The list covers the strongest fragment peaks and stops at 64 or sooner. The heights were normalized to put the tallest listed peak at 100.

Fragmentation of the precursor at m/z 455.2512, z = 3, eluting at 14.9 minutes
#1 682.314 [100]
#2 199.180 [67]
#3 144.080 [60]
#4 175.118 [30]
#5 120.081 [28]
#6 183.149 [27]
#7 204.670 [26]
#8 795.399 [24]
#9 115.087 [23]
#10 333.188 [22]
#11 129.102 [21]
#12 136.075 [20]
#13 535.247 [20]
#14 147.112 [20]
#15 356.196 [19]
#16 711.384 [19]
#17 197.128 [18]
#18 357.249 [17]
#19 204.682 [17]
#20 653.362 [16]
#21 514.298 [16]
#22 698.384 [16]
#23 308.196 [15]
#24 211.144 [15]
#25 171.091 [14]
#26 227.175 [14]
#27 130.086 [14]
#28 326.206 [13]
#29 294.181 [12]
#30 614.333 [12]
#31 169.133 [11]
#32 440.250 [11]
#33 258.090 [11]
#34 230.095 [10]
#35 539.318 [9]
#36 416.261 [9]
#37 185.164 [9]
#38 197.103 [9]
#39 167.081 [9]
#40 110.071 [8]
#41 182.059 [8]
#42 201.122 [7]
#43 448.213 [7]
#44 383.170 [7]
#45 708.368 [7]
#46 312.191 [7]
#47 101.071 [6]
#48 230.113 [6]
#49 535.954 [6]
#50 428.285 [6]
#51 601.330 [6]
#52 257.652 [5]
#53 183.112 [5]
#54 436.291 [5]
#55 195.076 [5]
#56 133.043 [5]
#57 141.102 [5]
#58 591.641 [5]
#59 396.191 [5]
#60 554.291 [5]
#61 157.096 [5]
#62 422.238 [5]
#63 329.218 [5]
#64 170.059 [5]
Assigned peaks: y1 +K at 147.11, y3 +PL at 357.25, y5 +C(+57.02)P at 614.33, y6 +P at 711.38, y6^2+ at 356.20, b2 +VP at 197.13, b5 +ITQ at 539.32, b6 +N at 653.36, y1-18 at 129.10, y1-17 at 130.09, y4-18 at 436.29, a2 at 169.13, Q immonium at 101.07, C(cam) immonium at 133.04
Best match: VPITQNPC(+57.02)PPLK (99%)
Mods: carbamidomethylation on C8
Calculated monoisotopic mass: 1362.7330 Da
Error: -0.9 ppm
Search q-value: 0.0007

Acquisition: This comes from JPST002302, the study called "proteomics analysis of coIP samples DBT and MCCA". The sample comes from Mus musculus. Conditions of this sample: genotype: wild type; treatment: IgG control pull-down. Digestion: trypsin. Which instrument and fragmentation? Q Exactive and HCD.